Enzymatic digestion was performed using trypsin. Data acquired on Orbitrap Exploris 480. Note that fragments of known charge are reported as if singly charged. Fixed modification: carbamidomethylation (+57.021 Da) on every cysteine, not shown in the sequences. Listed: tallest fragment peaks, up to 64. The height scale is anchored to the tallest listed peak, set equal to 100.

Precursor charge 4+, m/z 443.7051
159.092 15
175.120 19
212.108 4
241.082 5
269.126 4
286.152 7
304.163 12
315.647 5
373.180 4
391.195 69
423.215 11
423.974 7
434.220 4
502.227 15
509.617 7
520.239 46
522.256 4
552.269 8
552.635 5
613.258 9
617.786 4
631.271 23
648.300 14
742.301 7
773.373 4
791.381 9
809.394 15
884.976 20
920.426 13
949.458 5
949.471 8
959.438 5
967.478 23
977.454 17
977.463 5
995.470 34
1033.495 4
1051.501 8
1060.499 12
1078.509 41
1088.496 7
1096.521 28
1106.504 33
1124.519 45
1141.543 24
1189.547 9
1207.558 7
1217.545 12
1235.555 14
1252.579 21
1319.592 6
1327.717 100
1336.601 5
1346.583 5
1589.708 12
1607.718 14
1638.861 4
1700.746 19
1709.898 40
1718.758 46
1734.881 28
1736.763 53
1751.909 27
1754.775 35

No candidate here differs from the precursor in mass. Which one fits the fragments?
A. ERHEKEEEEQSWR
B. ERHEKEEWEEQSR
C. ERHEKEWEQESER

C, ERHEKEWEQESER. Matched fragment ions of the b and y series: 5 for A, 7 for B and 12 for C.

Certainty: almost certain
Marked peaks:
- y1, 175.120
- y2, 304.163
- y3, 391.195
- y4, 520.239
- y5, 648.300
- b2, 286.152
- b3, 423.215
- b3++, 212.108
- b6, 809.394
- b7, 995.470
- b8, 1124.519
- b9, 1252.579
- y3-H2O, 373.180
- y4-H2O, 502.227
- y5-NH3, 631.271
- y5-H2O++, 315.647
- b2-NH3, 269.126
- b6-H2O, 791.381
- b7-H2O, 977.463
- b8-H2O, 1106.504
- b9-NH3, 1235.555
- b9-H2O++, 617.786
- a7, 967.478
- a8, 1096.521
- W immonium, 159.092